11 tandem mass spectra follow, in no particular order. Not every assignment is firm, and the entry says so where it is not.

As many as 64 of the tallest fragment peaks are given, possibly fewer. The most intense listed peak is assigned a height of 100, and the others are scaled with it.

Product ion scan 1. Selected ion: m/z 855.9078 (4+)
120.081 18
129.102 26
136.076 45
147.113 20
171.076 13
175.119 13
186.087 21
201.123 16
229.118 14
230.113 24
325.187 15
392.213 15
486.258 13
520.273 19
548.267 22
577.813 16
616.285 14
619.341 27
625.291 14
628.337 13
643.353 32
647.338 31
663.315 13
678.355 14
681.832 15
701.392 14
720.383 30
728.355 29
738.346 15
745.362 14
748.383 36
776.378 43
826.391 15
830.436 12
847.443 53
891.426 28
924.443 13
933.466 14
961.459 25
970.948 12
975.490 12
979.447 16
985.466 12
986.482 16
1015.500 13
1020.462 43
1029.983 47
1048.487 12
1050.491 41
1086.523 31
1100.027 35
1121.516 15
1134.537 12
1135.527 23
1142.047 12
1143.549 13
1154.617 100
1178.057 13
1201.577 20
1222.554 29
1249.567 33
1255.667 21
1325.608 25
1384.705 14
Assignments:
  147.113 y1 +K
  392.213 y4 +SSA
  520.273 y5 +Q
  619.341 y6 +V
  748.383 y7 +E
  933.466 y9 +GQ
  1048.487 y10 +S[Formyl]
  1135.527 y11 +S
  1222.554 y12 +S
  979.447 y18++
  1029.983 y19++ +T
  1086.523 y20++ +I
  486.258 b4
  728.355 b6 +NQ
  891.426 b7 +Y
  1020.462 b8 +E
  1121.516 b9 +T
  1249.567 b10 +Q
  625.291 b10++
  681.832 b11++ +I
  1050.491 b17++
  1100.027 b18++ +V
  1143.549 b19++ +S
  129.102 y1-H2O
  201.123 y2-NH3
  970.948 y18-NH3++
  1142.047 y21-NH3++
  616.285 b10-H2O++
  1134.537 b19-H2O++
  1178.057 b20-H2O++
  186.087 GQ internal
  229.118 DI internal
  230.113 TQ internal
  136.076 immonium Y
Ranked matches:
1) KDIENQYETQITQIEHEVSSS[Formyl]GQEVQSSAK (medium)

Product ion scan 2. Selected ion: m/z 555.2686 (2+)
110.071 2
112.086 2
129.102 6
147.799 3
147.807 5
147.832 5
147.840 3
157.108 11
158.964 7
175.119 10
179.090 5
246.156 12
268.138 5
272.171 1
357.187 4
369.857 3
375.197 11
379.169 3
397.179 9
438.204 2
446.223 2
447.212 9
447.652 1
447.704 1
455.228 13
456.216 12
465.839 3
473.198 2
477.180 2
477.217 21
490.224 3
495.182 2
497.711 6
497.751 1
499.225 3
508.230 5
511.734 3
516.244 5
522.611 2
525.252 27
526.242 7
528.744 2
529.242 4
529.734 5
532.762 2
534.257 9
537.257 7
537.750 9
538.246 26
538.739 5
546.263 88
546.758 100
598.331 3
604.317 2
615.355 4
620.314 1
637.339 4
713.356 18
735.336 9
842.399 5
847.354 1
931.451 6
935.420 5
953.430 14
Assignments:
  175.119 y1 +R
  246.156 y2 +A
  397.179 y3 +E[Cation:Na]
  455.228 y7++
  598.331 b5
  713.356 b6 +D
  935.420 b8 +E[Cation:Na]A
  157.108 y1-H2O
  379.169 y3-H2O
  495.182 y4-NH3
  446.223 y7-H2O++
  847.354 b7-NH3
  546.263 precursor-H2O++
  546.758 precursor-NH3++
  112.086 immonium R-NH3
Ranked matches:
1) AEQLRDEAR plus a sodium ion in place of a proton (+21.982 Da), site not determined (fairly high)

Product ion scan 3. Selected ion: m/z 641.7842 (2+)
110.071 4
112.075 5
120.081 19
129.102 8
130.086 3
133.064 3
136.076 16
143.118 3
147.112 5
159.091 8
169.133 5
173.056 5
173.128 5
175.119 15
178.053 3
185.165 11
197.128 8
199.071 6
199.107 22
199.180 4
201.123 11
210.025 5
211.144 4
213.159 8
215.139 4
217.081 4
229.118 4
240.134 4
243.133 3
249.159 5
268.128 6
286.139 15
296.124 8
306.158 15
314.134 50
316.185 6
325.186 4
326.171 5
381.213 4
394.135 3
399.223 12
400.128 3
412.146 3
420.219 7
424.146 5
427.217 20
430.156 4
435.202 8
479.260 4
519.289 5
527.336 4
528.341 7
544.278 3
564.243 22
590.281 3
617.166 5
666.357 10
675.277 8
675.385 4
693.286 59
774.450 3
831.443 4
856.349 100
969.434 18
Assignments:
  175.119 y1 +R
  306.158 y2 +M
  435.202 y3 +E
  564.243 y4 +E
  693.286 y5 +E
  856.349 y6 +Y
  969.434 y7 +L
  199.107 b2 +[Formyl]-LG
  314.134 b3 +D
  427.217 b4 +L
  590.281 b5 +Y
  675.277 y5-H2O
  296.124 b3-H2O
  286.139 a3
  399.223 a4
  173.056 GD internal
  201.123 DL-CO internal
  229.118 DL internal
  136.076 immonium Y
Ranked matches:
1) [Formyl]-LGDLYEEEMR (fairly high)

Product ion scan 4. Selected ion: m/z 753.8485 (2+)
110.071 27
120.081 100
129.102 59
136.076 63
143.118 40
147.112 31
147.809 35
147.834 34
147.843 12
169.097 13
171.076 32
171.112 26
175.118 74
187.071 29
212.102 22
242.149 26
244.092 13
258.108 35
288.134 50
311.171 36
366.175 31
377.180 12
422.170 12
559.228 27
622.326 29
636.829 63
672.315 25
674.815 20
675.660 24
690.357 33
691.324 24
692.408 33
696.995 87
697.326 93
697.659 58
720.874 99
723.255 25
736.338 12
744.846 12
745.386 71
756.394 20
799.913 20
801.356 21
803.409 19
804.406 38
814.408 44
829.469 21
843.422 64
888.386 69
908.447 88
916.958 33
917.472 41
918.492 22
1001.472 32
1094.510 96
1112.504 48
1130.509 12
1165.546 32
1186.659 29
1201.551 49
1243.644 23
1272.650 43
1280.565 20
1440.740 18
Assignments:
  147.112 y1 +K
  422.170 y3 +C[Carbamidomethyl]D
  559.228 y4 +H
  672.315 y5 +L
  801.356 y6 +E
  888.386 y7 +S
  1001.472 y8 +L
  1130.509 y9 +T[Formyl]
  1201.551 y10 +A
  674.815 y11++ +F
  377.180 b4
  129.102 y1-H2O
  1112.504 y9-H2O
  288.134 b3-H2O
  744.846 precursor-H2O++
  110.071 immonium H
  120.081 immonium F
Ranked matches:
1) GTFAT[Formyl]LSELHC[Carbamidomethyl]DK (fairly high)

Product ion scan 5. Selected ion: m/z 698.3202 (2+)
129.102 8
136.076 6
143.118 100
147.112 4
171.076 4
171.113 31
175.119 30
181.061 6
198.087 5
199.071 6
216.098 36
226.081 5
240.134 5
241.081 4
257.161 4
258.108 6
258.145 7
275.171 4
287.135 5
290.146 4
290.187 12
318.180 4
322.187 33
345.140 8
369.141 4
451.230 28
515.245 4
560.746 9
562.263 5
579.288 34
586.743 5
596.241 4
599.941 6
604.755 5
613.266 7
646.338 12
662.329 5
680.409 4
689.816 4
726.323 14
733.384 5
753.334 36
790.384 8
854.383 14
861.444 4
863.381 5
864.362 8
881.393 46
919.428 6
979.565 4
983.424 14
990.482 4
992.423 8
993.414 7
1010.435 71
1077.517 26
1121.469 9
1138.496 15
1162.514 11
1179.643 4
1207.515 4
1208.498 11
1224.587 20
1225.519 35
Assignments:
  175.119 y1 +R
  322.187 y2 +F
  451.230 y3 +E
  753.334 y5 +M[Carbamidomethyl]N
  881.393 y6 +Q
  1010.435 y7 +E
  1138.496 y8 +Q
  1225.519 y9 +S
  613.266 y9++
  171.113 b2 +GI
  258.145 b3 +S
  515.245 b5 +QE
  863.381 y6-H2O
  864.362 y6-NH3
  992.423 y7-H2O
  993.414 y7-NH3
  1121.469 y8-NH3
  560.746 y8-H2O++
  1207.515 y9-H2O
  1208.498 y9-NH3
  604.755 y9-NH3++
  240.134 b3-H2O
  143.118 a2
  198.087 SQ-H2O internal
  216.098 SQ internal
  258.108 QE internal
  345.140 SQE internal
Ranked matches:
1) GISQEQM[Carbamidomethyl]NEFR (medium)

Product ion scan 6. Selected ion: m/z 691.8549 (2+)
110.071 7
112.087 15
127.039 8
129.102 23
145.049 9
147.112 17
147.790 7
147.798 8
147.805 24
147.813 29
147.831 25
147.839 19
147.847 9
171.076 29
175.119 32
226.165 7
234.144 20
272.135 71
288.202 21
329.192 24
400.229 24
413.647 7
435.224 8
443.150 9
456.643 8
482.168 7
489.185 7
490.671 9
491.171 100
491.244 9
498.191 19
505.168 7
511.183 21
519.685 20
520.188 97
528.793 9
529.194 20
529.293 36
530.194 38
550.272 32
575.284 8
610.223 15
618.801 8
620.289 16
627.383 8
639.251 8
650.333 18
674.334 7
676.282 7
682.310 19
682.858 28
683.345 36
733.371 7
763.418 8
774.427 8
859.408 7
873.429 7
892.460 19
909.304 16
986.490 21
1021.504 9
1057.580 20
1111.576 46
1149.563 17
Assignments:
  147.112 y1 +K
  234.144 y2 +S
  491.244 y4 +EQ
  620.289 y5 +E
  733.371 y6 +L
  1111.576 y9 +H[Carbamidomethyl]AL
  272.135 b2 +RD
  650.333 b5 +H[Carbamidomethyl]AL
  763.418 b6 +L
  892.460 b7 +E
  1021.504 b8 +E
  1149.563 b9 +Q
  575.284 b9++
  618.801 b10++ +S
  129.102 y1-H2O
  683.345 precursor-NH3++
  110.071 immonium H
  112.087 immonium R-NH3
Ranked matches:
1) RDH[Carbamidomethyl]ALLEEQSK (medium)

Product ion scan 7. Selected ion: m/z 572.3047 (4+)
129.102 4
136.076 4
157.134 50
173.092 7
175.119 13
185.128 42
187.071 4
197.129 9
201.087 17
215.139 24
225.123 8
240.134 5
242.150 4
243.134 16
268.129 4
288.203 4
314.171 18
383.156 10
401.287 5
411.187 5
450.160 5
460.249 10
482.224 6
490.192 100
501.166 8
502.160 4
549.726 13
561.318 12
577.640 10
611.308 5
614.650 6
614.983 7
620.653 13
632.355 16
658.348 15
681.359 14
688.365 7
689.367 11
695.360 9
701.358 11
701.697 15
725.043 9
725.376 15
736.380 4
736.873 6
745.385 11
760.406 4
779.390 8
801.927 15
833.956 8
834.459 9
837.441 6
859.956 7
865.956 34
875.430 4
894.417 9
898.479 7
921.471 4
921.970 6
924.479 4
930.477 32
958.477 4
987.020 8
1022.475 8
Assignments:
  175.119 y1 +R
  288.203 y2 +I
  401.287 y3 +L
  561.318 y4 +C[Carbamidomethyl]
  632.355 y5 +A
  681.359 y11++
  745.385 y12++ +Q
  801.927 y13++ +L
  837.441 y14++ +A
  865.956 y15++ +G
  577.640 y15+++
  930.477 y16++ +E
  620.653 y16+++
  987.020 y17++ +L
  658.348 y17+++
  701.358 y18+++ +E
  725.043 y19+++ +A
  185.128 b2 +LA
  314.171 b3 +E
  736.380 y12-H2O++
  736.873 y12-NH3++
  921.471 y16-H2O++
  921.970 y16-NH3++
  157.134 a2
  173.092 AE-CO internal
  187.071 EG internal
  201.087 AE internal
  215.139 EL-CO internal
  225.123 EL-H2O internal
  242.150 LQ internal
  243.134 EL internal
  701.697 y18+++ isotope
  725.376 y19+++ isotope
Ranked matches:
1) LAELEGALQK[Formyl]AKQDMAC[Carbamidomethyl]LIR (low)
2) LAELEGALQKAK[Formyl]QDMAC[Carbamidomethyl]LIR (very low)

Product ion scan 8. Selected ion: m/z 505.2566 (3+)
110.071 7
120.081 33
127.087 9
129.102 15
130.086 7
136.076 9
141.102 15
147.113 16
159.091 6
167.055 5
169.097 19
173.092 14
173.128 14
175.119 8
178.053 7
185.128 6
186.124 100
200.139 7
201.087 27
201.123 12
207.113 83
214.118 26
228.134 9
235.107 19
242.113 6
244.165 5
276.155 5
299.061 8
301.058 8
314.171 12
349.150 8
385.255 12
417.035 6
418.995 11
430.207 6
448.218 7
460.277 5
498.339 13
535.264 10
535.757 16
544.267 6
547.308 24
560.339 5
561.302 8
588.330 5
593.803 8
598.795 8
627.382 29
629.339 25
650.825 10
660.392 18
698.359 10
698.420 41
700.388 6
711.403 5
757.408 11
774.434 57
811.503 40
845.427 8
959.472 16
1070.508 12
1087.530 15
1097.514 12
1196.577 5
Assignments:
  147.113 y1 +K
  448.218 y3 +S[Formyl]W
  561.302 y4 +I
  698.359 y5 +H
  845.427 y6 +F
  959.472 y7 +N
  1087.530 y8 +Q
  544.267 y8++
  593.803 y9++ +V
  650.825 y10++ +N
  214.118 b2 +NV
  129.102 y1-H2O
  130.086 y1-NH3
  430.207 y3-H2O
  1070.508 y8-NH3
  535.264 y8-H2O++
  535.757 y8-NH3++
  186.124 a2
  110.071 immonium H
  120.081 immonium F
  159.091 immonium W
Ranked matches:
1) NVNVQNFHIS[Formyl]WK (fairly high)

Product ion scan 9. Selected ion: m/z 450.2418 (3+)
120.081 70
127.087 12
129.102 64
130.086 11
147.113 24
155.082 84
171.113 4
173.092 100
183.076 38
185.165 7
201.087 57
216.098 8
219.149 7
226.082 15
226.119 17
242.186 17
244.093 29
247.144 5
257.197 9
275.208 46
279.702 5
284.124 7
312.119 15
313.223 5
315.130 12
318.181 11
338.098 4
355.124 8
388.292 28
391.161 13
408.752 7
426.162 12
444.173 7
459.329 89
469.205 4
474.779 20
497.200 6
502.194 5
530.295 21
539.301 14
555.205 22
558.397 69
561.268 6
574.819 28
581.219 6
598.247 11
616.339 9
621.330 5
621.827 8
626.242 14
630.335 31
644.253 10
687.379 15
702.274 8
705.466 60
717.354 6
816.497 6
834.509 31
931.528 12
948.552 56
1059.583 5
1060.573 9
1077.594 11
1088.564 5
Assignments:
  147.113 y1 +K
  275.208 y2 +K
  388.292 y3 +L
  459.329 y4 +A
  558.397 y5 +V
  279.702 y5++
  705.466 y6 +F
  834.509 y7 +E
  948.552 y8 +N
  474.779 y8++
  1077.594 y9 +E
  539.301 y9++
  574.819 y10++ +A
  201.087 b2 +[Formyl]-TA
  644.253 b6
  129.102 y1-H2O
  130.086 y1-NH3
  257.197 y2-H2O
  816.497 y7-H2O
  408.752 y7-H2O++
  931.528 y8-NH3
  1059.583 y9-H2O
  1060.573 y9-NH3
  530.295 y9-H2O++
  183.076 b2-H2O
  497.200 b5-H2O
  626.242 b6-H2O
  173.092 a2
  171.113 VA internal
  216.098 EN-CO internal
  219.149 FV-CO internal
  226.082 EN-H2O internal
  242.186 LK internal
  244.093 EN internal
  247.144 FV internal
  313.223 ALK internal
  315.130 AEN internal
  318.181 FVA internal
  391.161 NEF internal
  444.173 AENE internal
  120.081 immonium F
Ranked matches:
1) [Formyl]-TAAENEFVALKK (medium)
2) T[Formyl]AAENEFVALKK (very low)

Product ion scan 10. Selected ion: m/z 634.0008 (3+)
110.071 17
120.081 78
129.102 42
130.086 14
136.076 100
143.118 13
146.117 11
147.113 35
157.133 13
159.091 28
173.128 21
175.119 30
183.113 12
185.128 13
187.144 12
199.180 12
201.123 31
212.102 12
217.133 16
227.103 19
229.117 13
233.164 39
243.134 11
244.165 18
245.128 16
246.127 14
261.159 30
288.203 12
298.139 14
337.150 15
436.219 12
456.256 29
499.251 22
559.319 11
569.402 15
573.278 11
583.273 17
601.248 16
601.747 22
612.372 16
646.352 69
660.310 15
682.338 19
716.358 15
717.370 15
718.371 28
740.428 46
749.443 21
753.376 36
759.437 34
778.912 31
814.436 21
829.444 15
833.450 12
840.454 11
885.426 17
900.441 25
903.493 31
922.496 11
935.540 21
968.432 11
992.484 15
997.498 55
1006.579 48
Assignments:
  147.113 y1 +K
  583.273 y5
  682.338 y6 +V
  753.376 y7 +A
  900.441 y8 +F
  997.498 y9 +P
  499.251 y9++
  612.372 b6
  740.428 b7 +Q
  903.493 b8 +Y
  129.102 y1-H2O
  130.086 y1-NH3
  436.219 y4-H2O
  183.113 b2-NH3
  120.081 immonium F
  136.076 immonium Y
Ranked matches:
1) KALEGLQYPFAVT[Formyl]SYGK (low)
2) KALEGLQYPFAVTS[Formyl]YGK (low)

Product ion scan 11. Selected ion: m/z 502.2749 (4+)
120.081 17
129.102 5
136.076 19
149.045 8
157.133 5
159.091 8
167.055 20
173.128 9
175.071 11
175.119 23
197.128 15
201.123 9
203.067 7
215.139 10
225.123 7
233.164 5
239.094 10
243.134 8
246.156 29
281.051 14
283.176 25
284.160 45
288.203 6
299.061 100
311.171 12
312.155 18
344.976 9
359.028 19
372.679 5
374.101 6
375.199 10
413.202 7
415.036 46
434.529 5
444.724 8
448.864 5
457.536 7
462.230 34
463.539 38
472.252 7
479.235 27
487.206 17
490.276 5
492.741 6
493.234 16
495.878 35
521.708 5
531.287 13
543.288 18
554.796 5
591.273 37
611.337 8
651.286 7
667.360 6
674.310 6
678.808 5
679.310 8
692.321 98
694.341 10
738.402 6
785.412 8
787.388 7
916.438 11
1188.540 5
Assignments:
  175.119 y1 +R
  288.203 y2 +L
  667.360 y5 +QHN
  738.402 y6 +A
  490.276 y8++ +LQ
  554.796 y9++ +E
  611.337 y10++ +I
  472.252 b4
  543.288 b5 +A
  785.412 b7 +LE
Ranked matches:
1) RTVN[Deamidated]ALEIELQAQHNLR (very low)
2) R[Deamidated]TVNALEIELQAQHNLR (very low)

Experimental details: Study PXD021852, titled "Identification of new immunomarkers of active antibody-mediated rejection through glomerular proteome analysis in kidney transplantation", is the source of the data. The origin of the sample is Homo sapiens. The protease used was trypsin. Acquisition was done on Orbitrap Fusion Lumos.